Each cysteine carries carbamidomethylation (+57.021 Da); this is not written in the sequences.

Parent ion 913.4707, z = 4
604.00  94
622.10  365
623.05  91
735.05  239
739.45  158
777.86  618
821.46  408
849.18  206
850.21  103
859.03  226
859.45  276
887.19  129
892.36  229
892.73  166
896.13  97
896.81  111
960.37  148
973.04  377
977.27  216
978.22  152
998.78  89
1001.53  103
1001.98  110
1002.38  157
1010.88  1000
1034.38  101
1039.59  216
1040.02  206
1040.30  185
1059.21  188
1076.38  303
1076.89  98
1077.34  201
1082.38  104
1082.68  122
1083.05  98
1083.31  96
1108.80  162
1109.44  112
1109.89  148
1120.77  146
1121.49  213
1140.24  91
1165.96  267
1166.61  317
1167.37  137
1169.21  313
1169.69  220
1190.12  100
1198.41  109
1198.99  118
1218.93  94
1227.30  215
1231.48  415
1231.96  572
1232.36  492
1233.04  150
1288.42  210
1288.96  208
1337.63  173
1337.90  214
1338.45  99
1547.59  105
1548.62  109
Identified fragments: 622.10 -> y6, 849.18 -> y8, 977.27 -> y9, 1076.38 -> y10, 1198.99 -> y22^2+, 1227.30 -> y23^2+, 1002.38 -> b20^2+, 1166.61 -> b23^2+, 777.86 -> b23^3+, 1231.96 -> b24^2+, 821.46 -> b24^3+, 1337.63 -> b26^2+, 973.04 -> b28^3+, 1169.21 -> b34^3+, 1034.38 -> b11-NH3, 623.05 -> y6 isotope, 850.21 -> y8 isotope, 978.22 -> y9 isotope
Assignment: LADRPGVSAAIFGPLAESHINVDMIVQNISEDGSK
Assignment confidence: 0.90
Mods: none
Error: +3.5 ppm
Matched intensity: 36%
Backbone bonds with an ion: 11 of 34
Neutral mass: 3649.854 Da
Order taken from the database: L1-F12, P14-I20, N21-D23, S30-S34

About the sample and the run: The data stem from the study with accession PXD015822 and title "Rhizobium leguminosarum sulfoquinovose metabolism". Biological source: Rhizobium cf. leguminosarum. Experimental condition: material: whole cell lysate; treatment: sulfoquinovose. Proteins were cut into peptides with trypsin. Which instrument and fragmentation? LTQ Orbitrap Elite and CID. Expect fragment mass errors of up to 0.5 m/z.